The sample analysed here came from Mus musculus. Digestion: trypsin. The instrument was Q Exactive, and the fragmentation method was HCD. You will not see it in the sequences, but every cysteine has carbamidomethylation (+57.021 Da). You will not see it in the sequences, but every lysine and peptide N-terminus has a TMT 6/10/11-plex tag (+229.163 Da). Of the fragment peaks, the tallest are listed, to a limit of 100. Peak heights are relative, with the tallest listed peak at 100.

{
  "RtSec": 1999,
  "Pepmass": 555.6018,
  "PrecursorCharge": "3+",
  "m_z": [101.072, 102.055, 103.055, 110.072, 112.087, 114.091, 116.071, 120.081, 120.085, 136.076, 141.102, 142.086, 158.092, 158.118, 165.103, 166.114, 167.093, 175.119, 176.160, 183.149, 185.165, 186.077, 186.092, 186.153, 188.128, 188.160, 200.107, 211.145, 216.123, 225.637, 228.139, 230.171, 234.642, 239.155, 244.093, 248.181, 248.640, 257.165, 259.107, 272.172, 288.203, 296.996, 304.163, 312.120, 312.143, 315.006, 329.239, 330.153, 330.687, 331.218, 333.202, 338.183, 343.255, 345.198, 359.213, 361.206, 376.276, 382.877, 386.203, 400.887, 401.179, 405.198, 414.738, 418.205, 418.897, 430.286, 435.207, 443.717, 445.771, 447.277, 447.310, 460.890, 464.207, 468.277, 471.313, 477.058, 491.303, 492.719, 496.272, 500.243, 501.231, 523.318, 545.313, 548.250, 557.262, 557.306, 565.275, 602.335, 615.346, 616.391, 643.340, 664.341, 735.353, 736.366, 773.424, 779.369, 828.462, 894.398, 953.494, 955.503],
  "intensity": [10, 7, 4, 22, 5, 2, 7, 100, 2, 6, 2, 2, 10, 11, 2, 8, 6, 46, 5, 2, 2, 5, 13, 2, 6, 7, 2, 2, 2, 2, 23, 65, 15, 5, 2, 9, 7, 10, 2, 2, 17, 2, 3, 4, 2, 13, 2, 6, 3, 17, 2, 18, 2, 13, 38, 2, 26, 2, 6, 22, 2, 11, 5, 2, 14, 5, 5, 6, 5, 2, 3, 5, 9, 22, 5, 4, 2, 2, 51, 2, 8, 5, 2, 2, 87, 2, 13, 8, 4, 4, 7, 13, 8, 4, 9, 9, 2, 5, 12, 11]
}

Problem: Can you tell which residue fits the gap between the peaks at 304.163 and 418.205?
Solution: gap=114.042; residue=asparagine (N); residue mass=114.043

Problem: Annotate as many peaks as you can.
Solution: 175.119 (y1 +R), 304.163 (y2 +E), 418.205 (y3 +N), 565.275 (y4 +F), 664.341 (y5 +V), 779.369 (y6 +D), 894.398 (y7 +D), 359.213 (b1 +E), 496.272 (b2 +H), 248.640 (b2++), 643.340 (b3 +F), 386.203 (b4++ +Q), 443.717 (b5++ +D), 501.231 (b6++ +D), 158.092 (y1-NH3), 401.179 (y3-NH3), 548.250 (y4-NH3), 435.207 (b5-NH3++), 492.719 (b6-NH3++), 331.218 (a1), 468.277 (a2), 615.346 (a3), 101.072 (imm Q), 102.055 (imm E), 110.072 (imm H), 112.087 (imm R-NH3), 120.081 (imm F), 230.171 (tag ion)

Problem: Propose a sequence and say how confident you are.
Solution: EHFQDDVFNER
Reliability: very high, 99%
Other possibilities: none